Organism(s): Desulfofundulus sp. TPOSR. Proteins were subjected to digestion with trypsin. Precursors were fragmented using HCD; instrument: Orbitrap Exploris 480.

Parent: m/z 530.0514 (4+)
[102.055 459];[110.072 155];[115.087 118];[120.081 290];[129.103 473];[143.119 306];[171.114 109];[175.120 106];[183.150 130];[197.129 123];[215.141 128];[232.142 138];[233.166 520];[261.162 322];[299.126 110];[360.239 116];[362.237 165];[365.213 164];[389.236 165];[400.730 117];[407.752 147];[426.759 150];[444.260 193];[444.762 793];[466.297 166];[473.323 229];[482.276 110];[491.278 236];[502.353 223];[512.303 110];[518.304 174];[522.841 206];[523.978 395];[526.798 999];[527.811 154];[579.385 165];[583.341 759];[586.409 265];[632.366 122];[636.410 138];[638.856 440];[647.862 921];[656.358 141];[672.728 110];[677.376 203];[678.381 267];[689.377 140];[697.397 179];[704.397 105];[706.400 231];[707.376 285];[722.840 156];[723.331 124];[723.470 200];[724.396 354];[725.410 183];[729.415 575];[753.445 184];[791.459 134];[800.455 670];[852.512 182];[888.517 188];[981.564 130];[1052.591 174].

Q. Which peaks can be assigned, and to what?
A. 175.120 [y1 +R]; 232.142 [y2 +G]; 360.239 [y3 +K]; 473.323 [y4 +L]; 586.409 [y5 +L]; 723.470 [y6 +H]; 362.237 [y6(2+)]; 852.512 [y7 +E]; 426.759 [y7(2+)]; 981.564 [y8 +E]; 491.278 [y8(2+)]; 1052.591 [y9 +A]; 526.798 [y9(2+)]; 583.341 [y10(2+) +I]; 389.236 [y10(3+)]; 647.862 [y11(2+) +E]; 697.397 [y12(2+) +V]; 724.396 [b7]; 482.276 [y8-H2O(2+)]; 638.856 [y11-H2O(2+)]; 261.162 [b5-NH3(2+)]; 706.400 [b7-H2O]; 707.376 [b7-NH3]; 143.119 [int(AV-CO)]; 171.114 [int(AV)]; 102.055 [imm E]; 110.072 [imm H]

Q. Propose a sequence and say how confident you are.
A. QLKPADAVEIAEEHLLKGR
Match probability: 99%

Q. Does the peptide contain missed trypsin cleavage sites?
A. The chain stayed uncut after K17, which makes 1.

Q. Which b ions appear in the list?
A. b7.

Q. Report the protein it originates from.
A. NAD(P)-dependent iron-only hydrogenase diaphorase component flavoprotein (SAMN02745219_01251, A0A1M6EML6, Desulfofundulus thermosubterraneus), residues 69 to 87 (not unique: other genes encoding it, 1).